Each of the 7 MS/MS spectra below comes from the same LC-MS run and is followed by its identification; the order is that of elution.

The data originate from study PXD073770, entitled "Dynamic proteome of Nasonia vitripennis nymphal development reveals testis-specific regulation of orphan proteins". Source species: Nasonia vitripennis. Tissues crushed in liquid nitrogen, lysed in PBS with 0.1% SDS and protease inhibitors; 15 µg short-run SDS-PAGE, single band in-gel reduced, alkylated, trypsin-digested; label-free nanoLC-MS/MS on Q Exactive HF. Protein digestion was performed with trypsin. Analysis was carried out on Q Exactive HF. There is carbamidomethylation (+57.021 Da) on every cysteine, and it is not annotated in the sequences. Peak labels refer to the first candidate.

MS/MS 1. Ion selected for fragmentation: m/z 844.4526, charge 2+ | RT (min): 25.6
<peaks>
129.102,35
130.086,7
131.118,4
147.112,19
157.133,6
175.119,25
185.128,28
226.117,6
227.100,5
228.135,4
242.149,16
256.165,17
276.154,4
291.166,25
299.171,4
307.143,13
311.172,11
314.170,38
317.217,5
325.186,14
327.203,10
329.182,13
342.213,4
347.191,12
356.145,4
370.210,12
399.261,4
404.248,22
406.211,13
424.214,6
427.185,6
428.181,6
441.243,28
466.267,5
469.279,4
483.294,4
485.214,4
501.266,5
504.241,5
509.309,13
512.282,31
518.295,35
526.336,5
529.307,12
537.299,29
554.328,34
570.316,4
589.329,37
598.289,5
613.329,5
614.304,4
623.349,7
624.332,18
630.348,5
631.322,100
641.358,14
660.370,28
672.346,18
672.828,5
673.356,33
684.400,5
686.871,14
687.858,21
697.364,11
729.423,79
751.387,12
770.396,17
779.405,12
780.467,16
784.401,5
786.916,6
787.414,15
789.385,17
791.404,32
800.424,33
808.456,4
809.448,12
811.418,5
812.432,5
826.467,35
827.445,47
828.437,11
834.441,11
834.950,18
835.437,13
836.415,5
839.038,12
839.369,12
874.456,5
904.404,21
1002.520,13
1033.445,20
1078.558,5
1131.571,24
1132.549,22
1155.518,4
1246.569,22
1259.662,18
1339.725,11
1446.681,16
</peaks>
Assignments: y1+ at 147.11 | y2+ at 276.15 | y3+ at 347.19 | y5+ at 589.33 | y7+ at 874.46 | y8+ at 1002.52 | y9+ at 1131.57 | y10+ at 1259.66 | y11++ at 686.87 | y12++ at 751.39 | y13++ at 786.92 | b2+ at 185.13 | b3+ at 314.17 | b6+ at 684.40 | b11+ at 1339.73 | b13++ at 770.40 | y1-H2O+ at 129.10 | y1-NH3+ at 130.09 | y3-H2O+ at 329.18 | b12-NH3++ at 697.36 | a2+ at 157.13 | parent-H2O++ at 834.44 | parent-NH3++ at 834.95 | y13++ isotope at 787.41
Candidate peptides:
- IAEIKEQERLEAEK selected as M+2 (0.90)
PTMs: none; Elemental formula: C72H124N20O26; Explained intensity: 24%; Cleavages seen: 11 of 13; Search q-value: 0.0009; Precursor neutral mass: 1686.891 Da (M+2 peak); Order taken from the database: E8-R9, L10-E11

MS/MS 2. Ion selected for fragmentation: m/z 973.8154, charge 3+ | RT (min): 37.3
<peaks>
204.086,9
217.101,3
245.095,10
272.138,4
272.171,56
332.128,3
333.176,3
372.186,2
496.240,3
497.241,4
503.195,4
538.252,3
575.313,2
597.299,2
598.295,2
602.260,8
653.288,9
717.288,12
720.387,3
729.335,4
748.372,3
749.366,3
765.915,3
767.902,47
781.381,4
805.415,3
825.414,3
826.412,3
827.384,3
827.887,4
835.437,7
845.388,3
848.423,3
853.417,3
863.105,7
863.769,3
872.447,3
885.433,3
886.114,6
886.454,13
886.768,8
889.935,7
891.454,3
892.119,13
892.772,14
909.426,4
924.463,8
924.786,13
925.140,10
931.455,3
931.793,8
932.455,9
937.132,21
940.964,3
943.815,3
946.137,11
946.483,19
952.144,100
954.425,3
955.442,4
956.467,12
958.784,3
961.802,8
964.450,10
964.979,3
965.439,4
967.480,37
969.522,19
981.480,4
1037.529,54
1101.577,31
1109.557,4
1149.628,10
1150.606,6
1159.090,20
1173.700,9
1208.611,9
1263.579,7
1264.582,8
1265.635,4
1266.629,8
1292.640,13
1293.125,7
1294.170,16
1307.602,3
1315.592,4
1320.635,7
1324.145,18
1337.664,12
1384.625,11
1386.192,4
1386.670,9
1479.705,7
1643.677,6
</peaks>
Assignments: y2+ at 272.17 | y10+ at 1149.63 | y10++ at 575.31 | y13++ at 767.90 | y14++ at 825.41 | y15++ at 889.94 | y18++ at 1037.53 | y19++ at 1101.58 | y20++ at 1159.09 | y21++ at 1208.61 | y22++ at 1265.64 | y23++ at 1294.17 | y23+++ at 863.11 | y24++ at 1337.66 | y24+++ at 892.12 | y25++ at 1386.19 | y25+++ at 924.46 | b2+ at 245.10 | b3+ at 332.13 | b5+ at 503.20 | b6+ at 602.26 | b7+ at 717.29 | b8+ at 845.39 | b13+ at 1384.63 | b15++ at 827.89 | b18++ at 964.45 | b24++ at 1324.15 | b7-CH4SO+ at 653.29 | b8-CH4SO+ at 781.38 | b8-H2O+ at 827.38 | b13-CH4SO+ at 1320.64 | b18-H2O++ at 955.44 | a2+ at 217.10 | parent-CH4SO+++ at 952.14 | parent-H2O+++ at 967.48
Candidate peptides:
- M(+15.99)PSGNVDKPVVEDNRDGTVSIKYEPR selected as M+1 (0.99)
PTMs: oxidation on M1; Elemental formula: C123H200N36O44S; Explained intensity: 60%; Cleavages seen: 15 of 25; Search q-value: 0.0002; Precursor neutral mass: 2918.424 Da (M+1 peak); Order taken from the database: P9-V11, N14-R15, G17-T18, V19-E24, P25-R26

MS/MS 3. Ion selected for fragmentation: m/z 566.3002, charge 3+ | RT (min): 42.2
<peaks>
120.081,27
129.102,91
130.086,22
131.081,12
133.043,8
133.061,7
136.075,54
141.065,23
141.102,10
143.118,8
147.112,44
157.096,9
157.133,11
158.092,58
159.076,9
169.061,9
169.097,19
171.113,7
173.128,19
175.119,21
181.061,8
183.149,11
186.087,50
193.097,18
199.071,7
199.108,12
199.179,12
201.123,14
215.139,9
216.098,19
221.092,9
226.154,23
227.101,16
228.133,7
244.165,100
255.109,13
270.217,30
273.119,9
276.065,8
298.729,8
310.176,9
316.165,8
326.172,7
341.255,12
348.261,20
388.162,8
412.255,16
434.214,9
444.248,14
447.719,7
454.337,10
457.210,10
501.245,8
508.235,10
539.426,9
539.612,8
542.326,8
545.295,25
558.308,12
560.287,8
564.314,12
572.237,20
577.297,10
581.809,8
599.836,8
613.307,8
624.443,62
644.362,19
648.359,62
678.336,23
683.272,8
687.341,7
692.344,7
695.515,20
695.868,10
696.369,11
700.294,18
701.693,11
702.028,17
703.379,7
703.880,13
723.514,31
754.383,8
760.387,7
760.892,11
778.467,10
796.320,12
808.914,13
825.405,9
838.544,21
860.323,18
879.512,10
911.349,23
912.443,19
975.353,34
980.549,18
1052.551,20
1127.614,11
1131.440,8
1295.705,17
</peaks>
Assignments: y1+ at 147.11 | y2+ at 244.17 | y5+ at 542.33 | y8+ at 879.51 | y9+ at 980.55 | y10+ at 1127.61 | y10++ at 564.31 | y11++ at 599.84 | y12+ at 1295.71 | y12++ at 648.36 | b2+ at 186.09 | b3+ at 273.12 | y1-H2O+ at 129.10 | y1-NH3+ at 130.09 | y2-H2O+ at 226.15 | y13-H2O++ at 703.38 | y13-NH3++ at 703.88 | b2-NH3+ at 169.06 | b3-H2O+ at 255.11 | a2+ at 158.09 | parent-NH3+++ at 560.29 | int(PAF) at 316.17 | immonium F at 120.08
Candidate peptides:
- NASQPAFTTHVQGLPK selected as M+1 (0.99)
PTMs: none; Elemental formula: C75H118N22O23; Explained intensity: 36%; Cleavages seen: 10 of 15; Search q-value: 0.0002; Precursor neutral mass: 1695.879 Da (M+1 peak); Order taken from the database: N1-A2, T9-V11, Q12-L14

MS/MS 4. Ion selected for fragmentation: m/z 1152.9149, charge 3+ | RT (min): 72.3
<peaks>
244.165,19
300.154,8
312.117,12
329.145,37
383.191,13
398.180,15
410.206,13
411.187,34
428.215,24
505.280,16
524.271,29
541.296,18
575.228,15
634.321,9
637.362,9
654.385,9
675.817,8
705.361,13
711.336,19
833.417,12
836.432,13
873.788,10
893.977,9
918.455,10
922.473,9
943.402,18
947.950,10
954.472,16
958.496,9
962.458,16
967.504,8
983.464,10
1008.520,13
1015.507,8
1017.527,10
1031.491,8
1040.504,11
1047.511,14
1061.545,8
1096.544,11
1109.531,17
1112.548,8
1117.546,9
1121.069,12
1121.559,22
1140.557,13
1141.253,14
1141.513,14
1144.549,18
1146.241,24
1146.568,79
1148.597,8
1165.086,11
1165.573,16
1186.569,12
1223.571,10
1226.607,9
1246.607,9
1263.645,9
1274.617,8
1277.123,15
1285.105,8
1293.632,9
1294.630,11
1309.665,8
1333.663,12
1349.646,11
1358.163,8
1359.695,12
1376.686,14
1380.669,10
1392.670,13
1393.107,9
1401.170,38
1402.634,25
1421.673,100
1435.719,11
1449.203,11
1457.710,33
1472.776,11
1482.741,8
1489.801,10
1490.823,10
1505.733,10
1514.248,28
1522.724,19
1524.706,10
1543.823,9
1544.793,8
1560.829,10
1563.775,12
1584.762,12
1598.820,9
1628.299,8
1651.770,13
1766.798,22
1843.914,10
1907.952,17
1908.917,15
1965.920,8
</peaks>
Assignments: y4+ at 505.28 | y5+ at 634.32 | y6+ at 705.36 | y7+ at 833.42 | y8+ at 962.46 | y9+ at 1109.53 | y10+ at 1223.57 | y12+ at 1421.67 | y12++ at 711.34 | y13+ at 1522.72 | y14+ at 1651.77 | y15+ at 1766.80 | y16++ at 947.95 | y17+ at 1965.92 | y17++ at 983.46 | y19++ at 1096.54 | y20++ at 1165.09 | y22++ at 1293.63 | y24++ at 1401.17 | y25++ at 1457.71 | y26++ at 1514.25 | y27++ at 1563.78 | y28++ at 1628.30 | b3+ at 329.15 | b4+ at 428.22 | b5+ at 541.30 | b6+ at 654.39 | b11+ at 1263.65 | b13+ at 1489.80 | b14+ at 1560.83 | b18++ at 1017.53 | y18-NH3++ at 1031.49 | y22-NH3++ at 1285.11 | y24-NH3++ at 1392.67 | y25-NH3++ at 1449.20 | y26-NH3++ at 1505.73 | b3-NH3+ at 312.12 | b4-H2O+ at 410.21 | b4-NH3+ at 411.19 | b5-NH3+ at 524.27 | b6-NH3+ at 637.36 | b11-NH3+ at 1246.61 | b12-NH3+ at 1359.70 | b13-NH3+ at 1472.78 | b14-NH3+ at 1543.82 | b16-NH3++ at 893.98 | b17-NH3++ at 958.50 | b18-H2O++ at 1008.52 | parent-H2O+++ at 1146.24 | parent-NH3+++ at 1146.57 | int(AEV) at 300.15
Candidate peptides:
- QAEVLLSQQEHILAKDETPTNFEQAENMIK selected as M+2 (0.99)
PTMs: none; Elemental formula: C149H240N40O52S; Explained intensity: 60%; Cleavages seen: 21 of 29; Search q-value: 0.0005; Precursor neutral mass: 3455.723 Da (M+2 peak); Order taken from the database: Q1-A2, S7-Q8, Q9-E10, P19-T20, N27-K30

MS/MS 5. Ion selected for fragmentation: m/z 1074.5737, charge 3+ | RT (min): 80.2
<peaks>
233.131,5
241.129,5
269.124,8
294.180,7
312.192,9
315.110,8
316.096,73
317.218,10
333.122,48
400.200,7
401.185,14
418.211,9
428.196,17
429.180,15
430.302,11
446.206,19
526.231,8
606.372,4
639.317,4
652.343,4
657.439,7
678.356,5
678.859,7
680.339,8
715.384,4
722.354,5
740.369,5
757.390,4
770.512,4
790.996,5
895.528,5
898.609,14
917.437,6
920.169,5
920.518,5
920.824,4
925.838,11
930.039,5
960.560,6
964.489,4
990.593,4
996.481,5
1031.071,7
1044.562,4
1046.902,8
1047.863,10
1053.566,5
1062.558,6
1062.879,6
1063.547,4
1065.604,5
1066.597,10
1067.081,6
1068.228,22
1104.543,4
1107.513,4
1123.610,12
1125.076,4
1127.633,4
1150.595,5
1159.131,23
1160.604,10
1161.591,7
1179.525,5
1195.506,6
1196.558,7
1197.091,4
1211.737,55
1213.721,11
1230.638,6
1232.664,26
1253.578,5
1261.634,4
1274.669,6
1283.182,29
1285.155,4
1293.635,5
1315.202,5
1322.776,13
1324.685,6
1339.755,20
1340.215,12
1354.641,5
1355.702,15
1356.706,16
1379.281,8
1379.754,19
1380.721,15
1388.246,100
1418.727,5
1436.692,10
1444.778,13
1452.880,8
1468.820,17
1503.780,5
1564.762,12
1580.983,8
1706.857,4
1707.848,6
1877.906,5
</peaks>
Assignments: y3+ at 317.22 | y4+ at 430.30 | y6+ at 657.44 | y7+ at 770.51 | y8+ at 898.61 | y11+ at 1211.74 | y11++ at 606.37 | y13+ at 1452.88 | y14+ at 1580.98 | y14++ at 791.00 | y16++ at 930.04 | y18++ at 1031.07 | y19++ at 1066.60 | y20++ at 1123.61 | y21++ at 1159.13 | y22++ at 1232.66 | y23++ at 1283.18 | y25++ at 1388.25 | y26++ at 1444.78 | b3+ at 333.12 | b4+ at 446.21 | b7+ at 757.39 | b20++ at 1104.54 | y12-NH3+ at 1322.78 | y21-NH3++ at 1150.60 | y23-NH3++ at 1274.67 | y25-NH3++ at 1379.75 | b3-CH4SO+ at 269.12 | b3-H2O+ at 315.11 | b3-NH3+ at 316.10 | b4-H2O+ at 428.20 | b4-NH3+ at 429.18 | b5-NH3+ at 526.23 | b6-NH3+ at 639.32 | b7-NH3+ at 740.37 | b18-H2O++ at 996.48 | a4+ at 418.21 | parent-H2O+++ at 1068.23 | int(PLT-H2O) at 294.18 | int(PLT) at 312.19
Candidate peptides:
- QGM(+15.99)LPLTFANASDYDKIQPTDKINILGLK selected as M+1 (0.99)
PTMs: oxidation on M3; Elemental formula: C144H234N36O45S; Explained intensity: 61%; Cleavages seen: 18 of 28; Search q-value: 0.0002; Precursor neutral mass: 3220.699 Da (M+1 peak); Order taken from the database: Q1-M3, P5-L6, S12-D13, Y14-D15, I17-Q18, P19-T20, N24-I25, G27-K29

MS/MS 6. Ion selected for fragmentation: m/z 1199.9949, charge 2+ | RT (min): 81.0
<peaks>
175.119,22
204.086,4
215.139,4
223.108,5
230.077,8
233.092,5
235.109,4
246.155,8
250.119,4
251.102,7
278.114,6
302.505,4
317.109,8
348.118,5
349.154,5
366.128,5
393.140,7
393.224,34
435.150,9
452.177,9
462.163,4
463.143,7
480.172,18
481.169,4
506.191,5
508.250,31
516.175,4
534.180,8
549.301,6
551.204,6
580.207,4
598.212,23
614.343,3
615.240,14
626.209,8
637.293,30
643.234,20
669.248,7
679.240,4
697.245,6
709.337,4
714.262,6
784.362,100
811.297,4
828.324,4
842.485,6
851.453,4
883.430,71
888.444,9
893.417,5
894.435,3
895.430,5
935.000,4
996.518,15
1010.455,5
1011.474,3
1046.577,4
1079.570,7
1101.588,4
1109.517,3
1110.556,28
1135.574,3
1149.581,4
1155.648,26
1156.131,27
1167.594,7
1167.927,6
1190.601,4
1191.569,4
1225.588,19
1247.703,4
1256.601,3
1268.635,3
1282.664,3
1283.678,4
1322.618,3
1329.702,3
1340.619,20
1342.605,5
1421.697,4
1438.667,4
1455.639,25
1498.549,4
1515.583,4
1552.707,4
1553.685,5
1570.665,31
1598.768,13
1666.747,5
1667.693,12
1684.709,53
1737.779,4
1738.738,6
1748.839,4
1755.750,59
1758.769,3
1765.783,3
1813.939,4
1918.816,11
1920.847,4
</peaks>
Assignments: y1+ at 175.12 | y2+ at 246.16 | y3+ at 393.22 | y4+ at 508.25 | y5+ at 637.29 | y6+ at 784.36 | y7+ at 883.43 | y8+ at 996.52 | y9+ at 1110.56 | y10+ at 1225.59 | y11+ at 1340.62 | y12+ at 1455.64 | y13+ at 1570.67 | y14+ at 1684.71 | y15+ at 1755.75 | y16+ at 1918.82 | b2+ at 251.10 | b3+ at 366.13 | b4+ at 480.17 | b5+ at 643.23 | y14-NH3+ at 1667.69 | b2-H2O+ at 233.09 | b3-H2O+ at 348.12 | b4-H2O+ at 462.16 | b4-NH3+ at 463.14 | b5-NH3+ at 626.21 | b6-NH3+ at 697.25 | a2+ at 223.11 | a4+ at 452.18 | a5+ at 615.24 | int(DN) at 230.08 | int(YA) at 235.11 | int(NY-CO) at 250.12 | int(NY) at 278.11 | int(SDN) at 317.11 | int(DNY) at 393.14
Candidate peptides:
- YSDNYANDDDDNIVFEDFAR selected as M+1 (0.99)
PTMs: none; Elemental formula: C103H140N26O41; Explained intensity: 67%; Cleavages seen: 18 of 19; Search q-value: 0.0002; Precursor neutral mass: 2397.975 Da (M+1 peak); Order taken from the database: Y1-S2

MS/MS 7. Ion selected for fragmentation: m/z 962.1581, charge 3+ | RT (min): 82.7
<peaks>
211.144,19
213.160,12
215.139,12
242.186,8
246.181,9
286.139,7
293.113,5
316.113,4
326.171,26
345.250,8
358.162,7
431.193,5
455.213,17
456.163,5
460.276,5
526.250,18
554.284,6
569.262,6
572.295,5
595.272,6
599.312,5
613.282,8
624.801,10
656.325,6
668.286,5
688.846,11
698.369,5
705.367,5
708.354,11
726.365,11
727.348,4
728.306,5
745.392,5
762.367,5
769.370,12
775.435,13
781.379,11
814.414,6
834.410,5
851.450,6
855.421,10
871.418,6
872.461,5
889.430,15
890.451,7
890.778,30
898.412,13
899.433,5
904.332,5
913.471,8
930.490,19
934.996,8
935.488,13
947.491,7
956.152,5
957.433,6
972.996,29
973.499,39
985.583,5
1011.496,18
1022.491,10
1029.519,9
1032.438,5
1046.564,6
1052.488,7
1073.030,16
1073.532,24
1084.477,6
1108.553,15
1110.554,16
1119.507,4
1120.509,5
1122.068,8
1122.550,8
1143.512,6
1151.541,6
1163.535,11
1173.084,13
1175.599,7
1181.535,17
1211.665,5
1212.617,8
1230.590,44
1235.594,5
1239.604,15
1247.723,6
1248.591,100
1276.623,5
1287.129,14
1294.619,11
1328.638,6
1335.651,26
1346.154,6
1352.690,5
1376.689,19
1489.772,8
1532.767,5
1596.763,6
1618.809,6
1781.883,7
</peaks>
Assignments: y2+ at 246.18 | y3+ at 345.25 | y4+ at 460.28 | y7+ at 775.44 | y9+ at 1022.49 | y10+ at 1151.54 | y11+ at 1248.59 | y11++ at 624.80 | y12+ at 1376.69 | y12++ at 688.85 | y13+ at 1489.77 | y13++ at 745.39 | y14+ at 1618.81 | y15+ at 1781.88 | y17++ at 1029.52 | y18++ at 1073.03 | y19++ at 1108.55 | y20++ at 1173.08 | y21++ at 1230.59 | y22++ at 1287.13 | y23++ at 1335.65 | y23+++ at 890.78 | b2+ at 213.16 | int(ADV) at 286.14 | int(DEA) at 316.11 | int(PLD) at 326.17 | int(LDE) at 358.16 | int(PFAD) at 431.19 | int(PLDE) at 455.21 | int(PLDEA) at 526.25 | int(LYYE) at 569.26 | int(PLDEAS) at 613.28 | y18++ isotope at 1073.53
Candidate peptides:
- LVPLDEASLYYEIKPESCPFADVVK selected as M+2 (0.99)
PTMs: only the fixed ones; Elemental formula: C133H204N28O41S; Explained intensity: 47%; Cleavages seen: 18 of 24; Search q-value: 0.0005; Precursor neutral mass: 2883.452 Da (M+2 peak); Order taken from the database: L1-V2, L9-Y10, S17-C18, P19-A21, V24-K25